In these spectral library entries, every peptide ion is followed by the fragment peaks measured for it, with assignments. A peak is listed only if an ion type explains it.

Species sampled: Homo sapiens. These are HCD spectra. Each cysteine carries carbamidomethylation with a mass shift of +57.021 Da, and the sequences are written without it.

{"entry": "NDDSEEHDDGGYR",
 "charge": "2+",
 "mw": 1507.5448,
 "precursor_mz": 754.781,
 "masses": [110.0720, 136.0760, 158.0926, 175.1198, 185.0563, 202.0832, 203.0671, 213.0508, 230.0780, 327.0949, 328.0803, 345.1049, 395.2049, 410.1741, 414.1285, 415.1123, 432.1384, 452.2263, 465.6911, 474.6954, 530.2114, 539.2180, 543.1694, 561.1780, 567.2536, 573.7271, 582.7336, 631.2407, 640.2469, 682.2816, 688.7536, 689.2512, 690.2213, 697.7603, 745.7762, 746.2702, 799.2924, 819.3405, 827.2816, 925.2866, 930.3707, 942.3087, 948.3826, 1040.3146, 1057.3351, 1059.4198, 1077.4236, 1164.4597, 1279.4902, 1334.4464],
 "heights": [75, 49, 46, 207, 52, 96, 54, 86, 392, 56, 78, 248, 49, 207, 93, 62, 129, 928, 126, 97, 83, 52, 98, 86, 506, 71, 568, 147, 642, 658, 48, 63, 70, 309, 451, 773, 60, 999, 106, 45, 121, 141, 617, 53, 233, 76, 238, 292, 145, 53],
 "ion": ["immonium H", "immonium Y", "y(1)-NH3", "y(1)", "int(DS-H2O)", "a(2)", "int(DS)", "b(2)-NH3", "b(2)", "b(3)-H2O", "b(3)-NH3", "b(3)", "y(3)", "y(7)++", "b(4)-H2O", "b(4)-NH3", "b(4)", "y(4)", "y(8)-H2O++", "y(8)++", "y(9)-H2O++", "y(9)++", "b(5)-H2O", "b(5)", "y(5)", "y(10)-H2O++", "y(10)++", "y(11)-H2O++", "y(11)++", "y(6)", "y(12)-H2O++", "y(12)-NH3++", "b(6)", "y(12)++", "parent-H2O++", "parent-NH3++", "a(7)", "y(7)", "b(7)", "b(8)-NH3", "y(8)-H2O", "b(8)", "y(8)", "b(9)-NH3", "b(9)", "y(9)-H2O", "y(9)", "y(10)", "y(11)", "b(12)"]}
Confidence: 99%